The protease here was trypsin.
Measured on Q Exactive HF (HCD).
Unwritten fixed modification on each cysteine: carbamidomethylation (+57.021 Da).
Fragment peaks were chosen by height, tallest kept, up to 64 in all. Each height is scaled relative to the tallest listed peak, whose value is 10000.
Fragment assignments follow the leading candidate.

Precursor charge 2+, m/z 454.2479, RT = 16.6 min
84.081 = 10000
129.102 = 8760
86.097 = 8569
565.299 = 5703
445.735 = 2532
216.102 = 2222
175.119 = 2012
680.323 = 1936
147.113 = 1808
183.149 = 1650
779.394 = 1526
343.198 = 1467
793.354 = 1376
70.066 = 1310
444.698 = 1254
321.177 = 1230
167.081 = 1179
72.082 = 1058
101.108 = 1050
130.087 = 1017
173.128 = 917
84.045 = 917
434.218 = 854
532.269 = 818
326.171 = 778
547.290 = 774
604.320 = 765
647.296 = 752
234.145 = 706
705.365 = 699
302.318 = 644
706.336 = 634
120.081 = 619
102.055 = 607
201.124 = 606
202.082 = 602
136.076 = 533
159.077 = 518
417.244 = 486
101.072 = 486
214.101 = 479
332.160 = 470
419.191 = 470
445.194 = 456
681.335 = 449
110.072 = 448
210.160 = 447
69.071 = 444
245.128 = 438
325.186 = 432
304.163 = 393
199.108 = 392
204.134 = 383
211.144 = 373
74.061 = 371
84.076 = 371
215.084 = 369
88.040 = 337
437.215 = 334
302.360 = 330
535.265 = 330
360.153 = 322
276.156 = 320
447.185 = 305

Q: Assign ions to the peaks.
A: 147.113 y1 +K, 234.145 y2 +S, 321.177 y3 +S, 565.299 y5 +PF, 680.323 y6 +D, 779.394 y7 +V, 343.198 b3 +KVD, 129.102 y1-H2O, 130.087 y1-NH3, 547.290 y5-H2O, 210.160 b2-H2O, 211.144 b2-NH3, 325.186 b3-H2O, 326.171 b3-NH3, 101.108 a1, 445.735 prec-NH3²⁺, 332.160 internal PFS, 360.153 internal DPF, 419.191 internal PFSS, 447.185 internal DPFS, 70.066 imm P, 72.082 imm V, 84.081 imm K-NH3, 88.040 imm D, 120.081 imm F

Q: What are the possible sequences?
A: KVDPFSSK [99%]

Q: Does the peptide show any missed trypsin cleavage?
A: Yes, 1; the enzyme did not cut after K1.

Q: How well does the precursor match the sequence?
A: That is an error of +0.2 ppm, since the calculated m/z is 454.2478.

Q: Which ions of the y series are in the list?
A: y1, y2, y3, y5, y6 and y7.